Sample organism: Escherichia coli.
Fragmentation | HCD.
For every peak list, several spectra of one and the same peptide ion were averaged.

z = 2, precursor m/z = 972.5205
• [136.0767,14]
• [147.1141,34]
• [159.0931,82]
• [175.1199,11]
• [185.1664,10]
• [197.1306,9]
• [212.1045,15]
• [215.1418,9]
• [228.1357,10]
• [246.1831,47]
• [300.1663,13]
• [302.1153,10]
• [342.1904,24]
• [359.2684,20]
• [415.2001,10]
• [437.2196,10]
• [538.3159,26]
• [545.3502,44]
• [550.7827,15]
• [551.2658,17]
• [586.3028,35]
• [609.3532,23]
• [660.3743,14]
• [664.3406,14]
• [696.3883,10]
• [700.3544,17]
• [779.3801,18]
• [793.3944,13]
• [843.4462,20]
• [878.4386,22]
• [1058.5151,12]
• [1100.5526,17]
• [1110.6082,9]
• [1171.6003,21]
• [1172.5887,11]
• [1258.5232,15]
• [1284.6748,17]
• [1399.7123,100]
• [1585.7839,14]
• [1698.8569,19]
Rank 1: (cam)-RQPVASFEQALDWLVK
Certainty: 99%
Modified residues: carbamidomethylation on the N-terminus
Bonds covered: 12 of 15
Order not fixed by the main ion series: R1-Q2, P3-V4, E8-Q9
Fragment ions: 147.1141 [y1] | 159.0931 [imm(W)] | 197.1306 [internal PV] | 246.1831 [y2] | 302.1153 [internal DW] | 342.1904 [b2] | 359.2684 [y3] | 415.2001 [internal LDW] | 538.3159 [b4] | 545.3502 [y4] | 550.7827 [b9 2+] | 586.3028 [b10 2+] | 609.3532 [b5] | 660.3743 [y5] | 696.3883 [b6] | 700.3544 [b12 2+] | 793.3944 [b13 2+] | 843.4462 [b7] | 1100.5526 [b9] | 1171.6003 [b10] | 1172.5887 [b10 13C] | 1284.6748 [b11] | 1399.7123 [b12] | 1585.7839 [b13] | 1698.8569 [b14]